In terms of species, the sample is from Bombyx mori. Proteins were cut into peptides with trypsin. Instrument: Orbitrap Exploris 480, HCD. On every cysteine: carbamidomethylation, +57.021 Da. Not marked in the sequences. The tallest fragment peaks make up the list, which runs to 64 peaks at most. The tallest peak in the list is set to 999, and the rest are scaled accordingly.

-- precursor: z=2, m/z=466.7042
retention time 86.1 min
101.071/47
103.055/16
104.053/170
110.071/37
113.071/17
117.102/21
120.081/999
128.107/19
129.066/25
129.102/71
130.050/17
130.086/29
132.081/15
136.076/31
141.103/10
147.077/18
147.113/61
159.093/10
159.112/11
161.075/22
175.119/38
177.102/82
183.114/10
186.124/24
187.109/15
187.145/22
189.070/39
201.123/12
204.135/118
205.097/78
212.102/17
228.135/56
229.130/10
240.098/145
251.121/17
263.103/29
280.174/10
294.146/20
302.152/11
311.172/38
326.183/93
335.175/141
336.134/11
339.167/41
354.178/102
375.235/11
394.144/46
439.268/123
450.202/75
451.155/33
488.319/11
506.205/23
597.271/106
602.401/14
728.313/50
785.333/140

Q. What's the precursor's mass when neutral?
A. 931.394 Da, i.e. (m/z − 1.00728) × 2.

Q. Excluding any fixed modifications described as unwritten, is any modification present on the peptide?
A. No, none.

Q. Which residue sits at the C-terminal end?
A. Lysine, symbol K.

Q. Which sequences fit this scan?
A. FGMFDMGK
Match confidence: near certain

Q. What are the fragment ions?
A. 147.113 y1; 204.135 y2; 335.175 y3; 450.202 y4; 597.271 y5; 728.313 y6; 785.333 y7; 205.097 b2; 129.102 y1-H2O; 130.086 y1-NH3; 186.124 y2-H2O; 187.109 y2-NH3; 177.102 a2; 161.075 internal GM-CO; 189.070 internal GM; 263.103 internal FD; 394.144 internal MFD; 104.053 imm(M); 120.081 imm(F)

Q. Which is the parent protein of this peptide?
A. RNA helicase (101746250, A0A8R2AN10), residues 214 to 221.